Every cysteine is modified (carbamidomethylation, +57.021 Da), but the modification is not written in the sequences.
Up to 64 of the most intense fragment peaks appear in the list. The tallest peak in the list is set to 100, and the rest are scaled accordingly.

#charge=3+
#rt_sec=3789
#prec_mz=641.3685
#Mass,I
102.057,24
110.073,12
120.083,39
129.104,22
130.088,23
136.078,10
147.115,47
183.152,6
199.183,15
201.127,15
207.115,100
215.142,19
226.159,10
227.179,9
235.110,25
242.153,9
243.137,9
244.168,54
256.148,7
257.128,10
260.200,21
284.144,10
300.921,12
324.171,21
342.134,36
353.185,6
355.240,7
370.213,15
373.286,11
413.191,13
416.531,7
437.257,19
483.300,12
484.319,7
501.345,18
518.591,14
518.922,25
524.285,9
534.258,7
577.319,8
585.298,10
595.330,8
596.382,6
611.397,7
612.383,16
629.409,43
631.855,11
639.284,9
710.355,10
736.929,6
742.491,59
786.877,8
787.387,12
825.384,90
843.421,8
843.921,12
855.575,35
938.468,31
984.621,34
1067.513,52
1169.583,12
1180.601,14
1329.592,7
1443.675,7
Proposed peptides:
  SVHLSADDIELIQQLLK: 0.99
PTMs: none | Calculated mass: 1921.0520 Da | Matched intensity: 62% | Protein's organism: Carnobacterium maltaromaticum | Residues whose order the peaks leave open: S1-H3
Fragment assignments:
102.057: immonium E
110.073: immonium H
129.104: y1-18
130.088: y1-17
147.115: y1
199.183: internal LI-28
201.127: internal LS
215.142: internal IE-28
227.179: internal LI
242.153: internal IQ
243.137: internal IE
257.128: internal QQ
260.200: y2
324.171: b3
355.240: internal LIQ
370.213: internal IQQ
373.286: y3
413.191: b8^2
437.257: b4
483.300: internal LIQQ
484.319: y4-17
501.345: y4
524.285: b5
534.258: b10^2
577.319: b6-18
595.330: b6
612.383: y5-17
629.409: y5
710.355: b7
742.491: y6
825.384: b8
855.575: y7
938.468: b9
984.621: y8
1067.513: b10
1180.601: b11

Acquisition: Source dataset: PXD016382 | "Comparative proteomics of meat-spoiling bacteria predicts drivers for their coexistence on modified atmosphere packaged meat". The sample: material: bacterial cells; medium: meat simulation medium; time: exponential growth phase. Cleaved with trypsin. Instrument: Q Exactive HF-X, HCD.